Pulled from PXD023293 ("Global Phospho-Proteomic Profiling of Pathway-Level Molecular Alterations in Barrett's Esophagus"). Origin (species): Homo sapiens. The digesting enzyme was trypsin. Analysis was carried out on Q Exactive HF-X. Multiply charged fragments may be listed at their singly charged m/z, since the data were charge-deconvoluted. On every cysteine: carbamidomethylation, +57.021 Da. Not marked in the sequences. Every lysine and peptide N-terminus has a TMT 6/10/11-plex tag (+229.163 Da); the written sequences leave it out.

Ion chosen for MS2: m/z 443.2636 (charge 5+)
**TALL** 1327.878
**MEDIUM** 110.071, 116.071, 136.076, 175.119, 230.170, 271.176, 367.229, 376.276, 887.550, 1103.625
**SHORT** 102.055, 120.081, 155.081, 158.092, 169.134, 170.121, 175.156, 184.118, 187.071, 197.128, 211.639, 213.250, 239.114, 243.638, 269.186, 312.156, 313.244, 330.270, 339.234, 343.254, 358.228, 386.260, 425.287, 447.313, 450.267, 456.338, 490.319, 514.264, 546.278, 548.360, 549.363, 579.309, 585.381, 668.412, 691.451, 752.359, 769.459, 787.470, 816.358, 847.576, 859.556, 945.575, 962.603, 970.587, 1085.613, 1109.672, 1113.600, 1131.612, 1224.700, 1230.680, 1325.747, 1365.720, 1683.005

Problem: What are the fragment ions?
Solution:
mz,ion
376.28,y1
490.32,y2
847.58,y3
962.60,y4
1109.67,y5
1224.70,y6
1325.75,y7
1683.01,y8
367.23,b1
184.12,b1²⁺
887.55,b3
1103.63,b5
1365.72,b7
945.58,y4-NH3
970.59,b4-H2O
1085.61,b5-H2O
339.23,a1
859.56,a3
110.07,immonium H
120.08,immonium F
136.08,immonium Y
230.17,whole tag

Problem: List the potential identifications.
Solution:
- HYKTDFDKNK - very high

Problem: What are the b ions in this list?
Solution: b1, b3, b5 and b7.

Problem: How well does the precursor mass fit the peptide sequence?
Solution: Theoretical m/z = 443.2637, thus error = -0.3 ppm.